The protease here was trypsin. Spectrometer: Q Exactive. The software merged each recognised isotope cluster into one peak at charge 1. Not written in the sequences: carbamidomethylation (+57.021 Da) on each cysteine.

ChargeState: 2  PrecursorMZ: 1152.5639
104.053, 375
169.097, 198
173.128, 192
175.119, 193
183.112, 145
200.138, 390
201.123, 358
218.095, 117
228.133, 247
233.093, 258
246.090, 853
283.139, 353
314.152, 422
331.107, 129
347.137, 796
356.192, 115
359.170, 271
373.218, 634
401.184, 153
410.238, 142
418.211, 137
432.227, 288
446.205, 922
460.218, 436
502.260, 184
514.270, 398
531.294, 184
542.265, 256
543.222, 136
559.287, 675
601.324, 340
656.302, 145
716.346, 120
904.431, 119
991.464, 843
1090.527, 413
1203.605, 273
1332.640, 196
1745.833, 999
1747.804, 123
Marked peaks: 175.119: y1; 373.218: y3; 502.260: y4; 601.324: y5; 716.346: y6; 904.431: y8; 991.464: y9; 1090.527: y10; 1203.605: y11; 1332.640: y12; 1745.833: y16; 201.123: b2; 446.205: b4; 559.287: b5; 356.192: y3-NH3; 183.112: b2-H2O; 314.152: b3-H2O; 542.265: b5-NH3; 173.128: a2; 418.211: a4; 531.294: a5; 169.097: int. PA; 200.138: int. NI-CO; 218.095: int. MN-CO; 228.133: int. NI; 233.093: int. TM; 246.090: int. MN; 283.139: int. PAN; 347.137: int. TMN; 359.170: int. MNI; 460.218: int. TMNI; 543.222: int. PANME; 656.302: int. PANMEL; 104.053: immonium M
Rank 1: VTMNIPANMELVSTSDVEPTR, probability 0.99
Chemical formula: C96H162N26O35S2; Mass error: -0.2 ppm; Share of listed intensity explained: 91%; Backbone bonds with an ion: 13 of 20; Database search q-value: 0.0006; Order not shown by the fragments: V1-T2, M3-N4, P6-M9, T14-S15, P19-T20